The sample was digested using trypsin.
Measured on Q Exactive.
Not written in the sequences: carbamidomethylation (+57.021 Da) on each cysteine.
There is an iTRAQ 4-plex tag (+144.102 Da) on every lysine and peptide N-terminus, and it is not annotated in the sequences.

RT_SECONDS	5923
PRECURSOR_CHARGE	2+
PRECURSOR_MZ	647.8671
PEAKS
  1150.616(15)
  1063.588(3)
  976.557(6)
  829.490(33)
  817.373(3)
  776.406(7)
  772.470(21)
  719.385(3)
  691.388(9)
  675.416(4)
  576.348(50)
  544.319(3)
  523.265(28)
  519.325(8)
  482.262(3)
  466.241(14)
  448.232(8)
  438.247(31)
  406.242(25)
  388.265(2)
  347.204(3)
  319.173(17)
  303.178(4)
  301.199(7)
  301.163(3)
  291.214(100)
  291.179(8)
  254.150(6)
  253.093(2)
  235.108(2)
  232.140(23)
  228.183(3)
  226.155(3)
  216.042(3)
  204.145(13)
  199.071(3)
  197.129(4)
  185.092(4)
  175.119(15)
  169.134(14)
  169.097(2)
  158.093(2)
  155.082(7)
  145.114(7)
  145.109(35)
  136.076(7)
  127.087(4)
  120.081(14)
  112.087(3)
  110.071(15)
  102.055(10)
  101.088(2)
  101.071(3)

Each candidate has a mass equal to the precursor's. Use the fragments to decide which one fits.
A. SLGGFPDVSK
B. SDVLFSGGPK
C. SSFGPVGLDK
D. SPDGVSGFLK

Answer: C, SSFGPVGLDK. Per candidate, the matched b and y ions number 3 for A, 4 for B, 15 for C and 3 for D.

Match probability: 99%
Explained peaks:
ion	m/z
imm. F	120.081
GP-CO internal	127.087
intact tag	145.109
GP internal	155.082
PV-CO internal	169.134
PV internal	197.129
a1	204.145
b1	232.140
SF internal	235.108
GPV internal	254.150
a2	291.179
y1	291.214
b2-H2O	301.163
b2	319.173
y2	406.242
a3	438.247
b3-H2O	448.232
b3	466.241
PVGLD internal	482.262
y3	519.325
b4	523.265
y4	576.348
y5	675.416
a6	691.388
b6	719.385
y6	772.470
b7	776.406
y7	829.490
y8	976.557
y9	1063.588